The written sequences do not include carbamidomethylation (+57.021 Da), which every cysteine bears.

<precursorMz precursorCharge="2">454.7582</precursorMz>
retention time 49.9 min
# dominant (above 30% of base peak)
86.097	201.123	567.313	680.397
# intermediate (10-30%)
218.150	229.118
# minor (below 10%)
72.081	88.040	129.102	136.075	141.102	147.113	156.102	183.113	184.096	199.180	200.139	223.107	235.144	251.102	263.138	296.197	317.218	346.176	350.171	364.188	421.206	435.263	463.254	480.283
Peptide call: DLISYVAK
Assignment confidence: confident
Other possibilities: none found
Molecular formula: C42H69N9O13 | Calculated mass: 907.5015 Da | Explained intensity: 94% | Backbone bonds with an ion: 6 of 7 | Protein's organism: Sordaria macrospora | Neutral mass: 907.502 Da | Specificity: one end was not made by the enzyme | Stretches of unproven order: D1-L2
Peaks accounted for:
72.081	immonium V
86.097	immonium L/I
88.040	a1
129.102	y1-H2O
136.075	immonium Y
147.113	y1
200.139	y2-H2O
201.123	a2
218.150	y2
223.107	int. SY-CO
229.118	b2
235.144	int. YV-CO
251.102	int. SY
263.138	int. YV
317.218	y3
346.176	int. ISY-H2O
350.171	int. SYV
364.188	int. ISY
421.206	int. SYVA
463.254	y4-NH3
480.283	y4
567.313	y5
680.397	y6

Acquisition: The analysed material came from Sordaria macrospora. Proteins were digested with trypsin.